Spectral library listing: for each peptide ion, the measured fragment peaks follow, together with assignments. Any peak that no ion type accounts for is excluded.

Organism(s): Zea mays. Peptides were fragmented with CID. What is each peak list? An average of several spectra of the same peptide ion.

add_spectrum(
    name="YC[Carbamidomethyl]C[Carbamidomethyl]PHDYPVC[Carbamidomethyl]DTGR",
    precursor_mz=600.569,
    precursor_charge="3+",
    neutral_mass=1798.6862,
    mz=np.array([296.101, 324.095, 333.182, 402.680, 417.131, 448.207, 498.661, 510.167, 547.189, 608.236, 610.251, 658.778, 707.304, 718.231, 729.788, 738.792, 804.354, 810.298, 818.806, 833.259, 967.416, 968.325, 996.319, 1082.444, 1192.443]),
    int=np.array([8, 13, 13, 14, 14, 20, 20, 9, 13, 100, 43, 31, 35, 6, 10, 49, 74, 8, 67, 31, 20, 7, 31, 13, 6]),
    annotation=["a2+", "b2+", "y3+", "y7++", "b6++", "y4+", "b7++", "int C[Carbamidomethyl]PHD", "b8++", "y5+", "y10++", "y11++", "y6+", "b5+", "y12-H2O++", "y12++", "y7+", "y13-NH3++", "y13++", "b6+", "y8+", "a7+", "b7+", "y9+", "b9+"]
)
Reliability: confident

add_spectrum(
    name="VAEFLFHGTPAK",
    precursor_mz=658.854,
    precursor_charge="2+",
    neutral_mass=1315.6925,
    mz=np.array([300.149, 315.197, 348.148, 416.243, 419.221, 443.196, 447.216, 455.253, 461.232, 473.263, 509.271, 532.304, 560.296, 564.785, 573.790, 592.310, 609.309, 610.319, 649.839, 650.339, 707.366, 739.378, 757.388, 816.427, 844.423, 852.459, 870.471, 901.445, 974.495, 984.481, 1002.489, 1017.537, 1146.579, 1170.579, 1217.613]),
    int=np.array([29, 34, 12, 11, 13, 10, 22, 11, 13, 35, 25, 11, 15, 16, 42, 10, 62, 80, 18, 23, 9, 10, 100, 10, 18, 8, 72, 10, 8, 9, 34, 46, 34, 10, 17]),
    annotation=["b3+", "y3+", "int AEF", "y4+", "a4+", "int FHGT", "b4+", "y5-H2O+", "int AEFL", "y5+", "y9++", "a5+", "b5+", "y10-H2O++", "y10++", "y6-H2O+", "y11++", "y6+", "precursor-H2O++", "precursor-H2O++ M+1", "b6+", "y7-H2O+", "y7+", "a7+", "b7+", "y8-H2O+", "y8+", "b8+", "a9+", "b9-H2O+", "b9+", "y9+", "y10+", "b11+", "y11+"]
)
Reliability: confident

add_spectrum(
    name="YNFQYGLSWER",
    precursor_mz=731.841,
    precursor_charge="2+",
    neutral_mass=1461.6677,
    mz=np.array([250.113, 276.128, 278.108, 304.154, 390.171, 425.175, 490.231, 510.738, 536.206, 553.232, 577.264, 593.278, 593.781, 650.299, 688.300, 690.347, 699.271, 716.296, 722.820, 723.318, 747.368, 869.371, 910.429, 1021.460, 1038.488, 1185.555, 1299.595]),
    int=np.array([5, 8, 35, 5, 5, 27, 13, 5, 15, 21, 41, 6, 7, 4, 7, 17, 5, 13, 10, 18, 100, 4, 97, 8, 44, 29, 7]),
    annotation=["a2+", "int FQ", "b2+", "y2+", "int NFQ", "b3+", "y3+", "y8-H2O++", "b4-NH3+", "b4+", "y4+", "y9++", "y9++ M+1", "y10++", "a5+", "y5+", "b5-NH3+", "b5+", "precursor-H2O++", "precursor-NH3++", "y6+", "b7-NH3+", "y7+", "y8-NH3+", "y8+", "y9+", "y10+"]
)
Reliability: confident

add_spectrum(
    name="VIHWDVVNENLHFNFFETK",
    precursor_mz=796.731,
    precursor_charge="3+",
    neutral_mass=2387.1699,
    mz=np.array([350.212, 377.195, 424.179, 457.193, 651.309, 726.001, 728.854, 750.379, 763.695, 785.371, 791.031, 926.938, 1019.965, 1020.464, 1069.490, 1070.994, 1088.502]),
    int=np.array([85, 31, 23, 24, 26, 98, 47, 67, 57, 39, 55, 100, 51, 88, 41, 45, 37]),
    annotation=["b3+", "y3+", "int FFE", "int VNEN", "b5+", "y17+++", "b12++", "b6+", "y18+++", "y6+", "precursor-NH3+++", "y15++", "y16++", "y16++ M+1", "y8+", "b17++", "y17++"]
)
Reliability: confident